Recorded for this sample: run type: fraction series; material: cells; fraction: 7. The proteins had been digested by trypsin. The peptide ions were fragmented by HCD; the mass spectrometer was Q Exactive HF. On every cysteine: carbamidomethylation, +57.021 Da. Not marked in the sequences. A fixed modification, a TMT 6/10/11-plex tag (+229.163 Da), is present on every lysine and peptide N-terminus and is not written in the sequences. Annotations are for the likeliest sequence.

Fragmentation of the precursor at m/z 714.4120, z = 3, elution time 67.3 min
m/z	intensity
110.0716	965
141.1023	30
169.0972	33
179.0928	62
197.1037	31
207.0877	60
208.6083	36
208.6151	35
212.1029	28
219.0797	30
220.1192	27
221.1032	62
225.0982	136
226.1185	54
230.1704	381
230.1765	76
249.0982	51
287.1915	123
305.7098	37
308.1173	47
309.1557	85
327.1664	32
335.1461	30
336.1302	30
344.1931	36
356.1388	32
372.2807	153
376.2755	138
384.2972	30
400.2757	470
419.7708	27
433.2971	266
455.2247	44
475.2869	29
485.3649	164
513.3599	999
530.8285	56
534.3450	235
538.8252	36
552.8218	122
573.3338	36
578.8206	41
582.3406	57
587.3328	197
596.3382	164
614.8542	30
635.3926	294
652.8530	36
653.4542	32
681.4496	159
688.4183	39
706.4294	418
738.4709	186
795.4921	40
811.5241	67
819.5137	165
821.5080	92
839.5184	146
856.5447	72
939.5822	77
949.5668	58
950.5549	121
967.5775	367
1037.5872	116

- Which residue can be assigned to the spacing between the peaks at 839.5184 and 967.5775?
  The gap comes to 128.0591. The residue that fits is glutamine (Q), residue mass 128.0586.

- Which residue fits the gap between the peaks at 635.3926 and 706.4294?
  Peak-to-peak difference 71.0368; matches alanine (A), residue mass 71.0371.

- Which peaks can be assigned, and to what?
  376.2755 = y1+ +K | 433.2971 = y2+ +G | 534.3450 = y3+ +T | 635.3926 = y4+ +T | 706.4294 = y5+ +A | 819.5137 = y6+ +I | 950.5549 = y7+ +M | 1037.5872 = y8+ +S | 287.1915 = b1+ +G | 400.2757 = b2+ +L | 513.3599 = b3+ +I | 681.4496 = b5+ +PA | 738.4709 = b6+ +G | 839.5184 = b7+ +T | 967.5775 = b8+ +Q | 552.8218 = b9++ +H | 596.3382 = b10++ +S | 688.4183 = y5-H2O+ | 578.8206 = y9-H2O++ | 821.5080 = b7-H2O+ | 949.5668 = b8-H2O+ | 587.3328 = b10-H2O++ | 652.8530 = b11-H2O++ | 372.2807 = a2+ | 485.3649 = a3+ | 653.4542 = a5+ | 811.5241 = a7+ | 939.5822 = a8+ | 141.1023 = int PA-CO | 169.0972 = int PA | 197.1037 = int HS-CO | 207.0877 = int HS-H2O | 219.0797 = int SM | 225.0982 = int HS | 226.1185 = int PAG | 327.1664 = int PAGT | 356.1388 = int HSM | 455.2247 = int PAGTQ | 110.0716 = immonium H | 230.1704 = cleaved tag

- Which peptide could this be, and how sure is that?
  GLIPAGTQHSMIATTGK [0.99]

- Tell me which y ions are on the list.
  y1, y2, y3, y4, y5, y6, y7 and y8.

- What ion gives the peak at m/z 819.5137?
  The m/z 819.5137 peak is y6+, meaning the last 6 residues (IATTGK), charge 1+.

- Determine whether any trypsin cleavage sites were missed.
  Zero missed sites.

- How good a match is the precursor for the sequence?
  Calculation gives m/z 714.4099, hence an error of +2.9 ppm.